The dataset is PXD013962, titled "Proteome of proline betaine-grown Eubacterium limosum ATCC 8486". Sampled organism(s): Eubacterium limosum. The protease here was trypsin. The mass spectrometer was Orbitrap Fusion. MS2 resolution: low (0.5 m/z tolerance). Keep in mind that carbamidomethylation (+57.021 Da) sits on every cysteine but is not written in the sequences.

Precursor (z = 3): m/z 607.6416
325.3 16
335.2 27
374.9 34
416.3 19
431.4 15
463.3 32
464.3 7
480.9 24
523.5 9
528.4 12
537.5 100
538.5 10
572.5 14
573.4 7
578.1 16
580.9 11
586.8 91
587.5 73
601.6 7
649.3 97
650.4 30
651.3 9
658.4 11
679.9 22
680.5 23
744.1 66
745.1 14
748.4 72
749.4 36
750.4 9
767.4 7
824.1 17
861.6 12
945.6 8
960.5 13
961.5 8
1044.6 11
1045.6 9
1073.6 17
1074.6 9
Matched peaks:
335.2 y2
463.3 y3
649.3 y4
325.3 y4(2+)
748.4 y5
374.9 y5(2+)
861.6 y6
431.4 y6(2+)
416.3 b4
960.5 b9
480.9 b9(2+)
1073.6 b10
537.5 b10(2+)
586.8 b11(2+)
679.9 b12(2+)
744.1 b13(2+)
824.1 b14(2+)
528.4 b10-H2O(2+)
601.6 p-H2O(3+)
464.3 y3 isotope
650.4 y4 isotope
749.4 y5 isotope
961.5 b9 isotope
1074.6 b10 isotope
Best match: KTGEPVYNAIVWQCR
Posterior probability: 99%
Modifications: only the fixed ones
Chemical formula: C81H125N23O23S
Calculated monoisotopic mass: 1819.9039 Da
Matched intensity: 76%
Bonds covered: 7 of 14
Protein's organism: Eubacterium limosum
Order not shown by the fragments: K1-E4, P5-A9